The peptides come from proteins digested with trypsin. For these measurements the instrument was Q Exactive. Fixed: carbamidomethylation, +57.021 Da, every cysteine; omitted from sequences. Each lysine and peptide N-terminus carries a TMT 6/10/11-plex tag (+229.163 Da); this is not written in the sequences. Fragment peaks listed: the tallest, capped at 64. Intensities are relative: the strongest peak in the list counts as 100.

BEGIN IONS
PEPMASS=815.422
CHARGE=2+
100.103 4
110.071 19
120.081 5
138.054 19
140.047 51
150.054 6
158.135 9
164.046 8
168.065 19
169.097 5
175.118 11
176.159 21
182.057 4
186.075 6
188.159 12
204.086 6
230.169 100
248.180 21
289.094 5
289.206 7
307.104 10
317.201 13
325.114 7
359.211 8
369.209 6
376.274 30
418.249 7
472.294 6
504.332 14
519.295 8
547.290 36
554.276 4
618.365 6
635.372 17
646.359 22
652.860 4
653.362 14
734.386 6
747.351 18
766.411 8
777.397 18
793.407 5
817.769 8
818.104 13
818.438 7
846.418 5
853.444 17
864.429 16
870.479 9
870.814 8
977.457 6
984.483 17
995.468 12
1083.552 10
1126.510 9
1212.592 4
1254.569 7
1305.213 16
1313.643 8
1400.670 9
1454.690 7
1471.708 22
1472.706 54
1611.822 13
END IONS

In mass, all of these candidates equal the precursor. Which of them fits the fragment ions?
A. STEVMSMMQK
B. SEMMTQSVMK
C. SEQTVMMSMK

The peptide is STEVMSMMQK (A).

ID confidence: 0.99
Identified fragments: cleaved tag (230.169), b_3 (547.290), y_1 (376.274), b_4 (646.359), b_5 (777.397), y_5 (853.444), y_6 (984.483), y_3 (635.372), b_6 (864.429), y_2 (504.332), b_1 (317.201), b_7 (995.468), y_7 (1083.552), b_8 (1126.510), y_9 (1313.643), y_4 (766.411), a_3 (519.295), b_9 (1254.569), a_1 (289.206), b_2 (418.249), b_7-18 (977.457), a_4 (618.365), b_6-18 (846.418), y_8 (1212.592)